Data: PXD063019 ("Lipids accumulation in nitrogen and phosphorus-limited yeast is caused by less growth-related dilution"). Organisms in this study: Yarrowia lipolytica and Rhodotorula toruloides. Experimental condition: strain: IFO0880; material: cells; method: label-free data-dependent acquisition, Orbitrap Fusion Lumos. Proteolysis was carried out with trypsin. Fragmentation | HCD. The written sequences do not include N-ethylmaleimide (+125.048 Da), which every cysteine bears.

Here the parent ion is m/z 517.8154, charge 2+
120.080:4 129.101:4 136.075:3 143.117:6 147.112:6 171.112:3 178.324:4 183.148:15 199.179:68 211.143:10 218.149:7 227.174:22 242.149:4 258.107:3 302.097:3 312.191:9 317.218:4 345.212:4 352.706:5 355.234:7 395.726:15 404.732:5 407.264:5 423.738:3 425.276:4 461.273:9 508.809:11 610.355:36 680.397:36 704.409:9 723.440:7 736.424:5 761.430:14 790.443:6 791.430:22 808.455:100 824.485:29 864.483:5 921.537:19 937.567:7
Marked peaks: 129.10 is y1-H2O, 136.08 is imm(Y), 143.12 is int VA-CO, 147.11 is y1, 171.11 is int VA, 199.18 is a2, 218.15 is y2, 227.17 is b2, 242.15 is int IQ, 317.22 is y3, 355.23 is b3, 395.73 is y7-H2O^2, 404.73 is y7^2, 461.27 is y8^2, 508.81 is p-H2O^2, 680.40 is y6, 790.44 is y7-H2O, 791.43 is y7-NH3, 808.46 is y7, 921.54 is y8
Candidates, best first:
  IIQYSLVAK [very high, 99%]
Chemical formula: C49H83N11O13; Monoisotopic mass: 1033.6172 Da; Explained intensity: 66%; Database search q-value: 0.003; Measured neutral mass: 1033.616 Da